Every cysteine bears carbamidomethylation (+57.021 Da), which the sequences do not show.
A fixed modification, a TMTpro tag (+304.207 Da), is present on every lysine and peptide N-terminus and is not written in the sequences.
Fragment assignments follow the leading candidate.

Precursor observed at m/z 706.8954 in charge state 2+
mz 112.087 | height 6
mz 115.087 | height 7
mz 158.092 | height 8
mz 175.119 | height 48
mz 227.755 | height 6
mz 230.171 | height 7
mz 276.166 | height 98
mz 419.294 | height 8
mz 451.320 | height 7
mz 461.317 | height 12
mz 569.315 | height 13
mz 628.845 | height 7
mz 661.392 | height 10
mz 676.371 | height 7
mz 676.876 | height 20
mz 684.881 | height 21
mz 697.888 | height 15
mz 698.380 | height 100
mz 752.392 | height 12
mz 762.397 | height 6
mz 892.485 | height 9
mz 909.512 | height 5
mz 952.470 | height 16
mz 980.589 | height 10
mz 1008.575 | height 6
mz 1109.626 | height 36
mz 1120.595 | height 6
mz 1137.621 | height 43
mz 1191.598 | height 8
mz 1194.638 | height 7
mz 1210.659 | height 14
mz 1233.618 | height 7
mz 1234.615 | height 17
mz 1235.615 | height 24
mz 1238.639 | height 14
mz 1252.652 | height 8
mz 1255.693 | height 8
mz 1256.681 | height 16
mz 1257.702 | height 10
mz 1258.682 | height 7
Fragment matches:
m/z 112.087: imm. R-NH3
m/z 158.092: y1-NH3
m/z 175.119: y1
m/z 276.166: y2
m/z 461.317: b1
m/z 569.315: b7²⁺
m/z 661.392: b3
m/z 697.888: parent-H2O²⁺
m/z 698.380: parent-NH3²⁺
m/z 752.392: y6
m/z 892.485: b5-NH3
m/z 909.512: b5
m/z 952.470: y8
m/z 980.589: a6
m/z 1008.575: b6
m/z 1109.626: a7
m/z 1120.595: b7-NH3
m/z 1137.621: b7
Proposed sequence: RAEFTVETR
Confidence: 99%
Calculated monoisotopic mass: 1411.7744 Da
Bonds covered: 6 of 8
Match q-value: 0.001
Species: Homo sapiens
Observed mass: 1411.776 Da

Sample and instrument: Sample origin: Homo sapiens. Conditions of this sample: material: cells. Proteins were cut into peptides with trypsin. Acquired with HCD fragmentation.